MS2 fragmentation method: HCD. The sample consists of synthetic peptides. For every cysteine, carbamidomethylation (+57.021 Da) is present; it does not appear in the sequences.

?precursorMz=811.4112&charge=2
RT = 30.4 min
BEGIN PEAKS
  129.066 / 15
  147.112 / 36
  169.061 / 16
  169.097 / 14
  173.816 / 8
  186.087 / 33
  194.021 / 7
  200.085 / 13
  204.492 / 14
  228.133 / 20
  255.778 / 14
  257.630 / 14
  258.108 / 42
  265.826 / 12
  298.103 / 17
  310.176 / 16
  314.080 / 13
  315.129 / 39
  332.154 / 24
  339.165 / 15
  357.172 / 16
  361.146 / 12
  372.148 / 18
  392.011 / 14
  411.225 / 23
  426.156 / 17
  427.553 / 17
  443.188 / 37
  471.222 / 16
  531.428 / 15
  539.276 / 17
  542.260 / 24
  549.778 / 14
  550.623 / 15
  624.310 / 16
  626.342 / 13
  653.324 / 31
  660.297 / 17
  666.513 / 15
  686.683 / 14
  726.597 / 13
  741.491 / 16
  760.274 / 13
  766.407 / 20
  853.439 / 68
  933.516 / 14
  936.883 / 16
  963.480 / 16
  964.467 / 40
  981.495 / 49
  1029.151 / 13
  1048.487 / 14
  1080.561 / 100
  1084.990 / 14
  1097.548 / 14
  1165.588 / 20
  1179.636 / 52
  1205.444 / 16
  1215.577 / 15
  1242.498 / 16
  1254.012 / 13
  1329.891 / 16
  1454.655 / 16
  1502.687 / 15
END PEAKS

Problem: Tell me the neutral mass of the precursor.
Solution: 1620.808 Da, i.e. (m/z − 1.00728) × 2.

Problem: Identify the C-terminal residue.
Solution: It is lysine (K).

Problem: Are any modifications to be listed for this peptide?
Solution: No.

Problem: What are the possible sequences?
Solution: ANEQVVQSLNQTYK
ID confidence: 99%

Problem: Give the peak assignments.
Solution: 147.112 (y1), 169.061 (b2-NH3), 186.087 (b2), 228.133 (int(QV)), 258.108 (int(EQ)), 298.103 (b3-NH3), 310.176 (y2), 315.129 (b3), 372.148 (int(NEQ)), 411.225 (y3), 426.156 (b4-NH3), 443.188 (b4), 471.222 (int(NEQV)), 539.276 (y4), 542.260 (b5), 653.324 (y5), 766.407 (y6), 853.439 (y7), 963.480 (y8-H2O), 964.467 (y8-NH3), 981.495 (y8), 1080.561 (y9), 1179.636 (y10)

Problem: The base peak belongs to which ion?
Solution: Peak at m/z 1080.561, assigned y9: the last 9 residues (VQSLNQTYK), charge 1+.

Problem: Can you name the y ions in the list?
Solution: y1, y2, y3, y4, y5, y6, y7, y8, y9 and y10.